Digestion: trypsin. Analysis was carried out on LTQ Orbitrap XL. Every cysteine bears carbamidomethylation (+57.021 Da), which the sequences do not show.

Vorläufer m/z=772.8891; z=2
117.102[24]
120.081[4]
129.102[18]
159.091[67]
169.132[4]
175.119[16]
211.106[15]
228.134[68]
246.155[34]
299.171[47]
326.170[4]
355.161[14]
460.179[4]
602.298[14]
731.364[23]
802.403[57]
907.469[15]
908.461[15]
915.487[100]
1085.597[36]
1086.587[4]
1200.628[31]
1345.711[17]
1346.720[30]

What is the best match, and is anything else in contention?
TGWDGILAEQLDAR (99%)

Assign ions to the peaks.
m/z 159.091: W immonium
m/z 175.119: y(1)
m/z 246.155: y(2)
m/z 460.179: b(4)
m/z 731.364: y(6)
m/z 802.403: y(7)
m/z 915.487: y(8)
m/z 1085.597: y(10)
m/z 1200.628: y(11)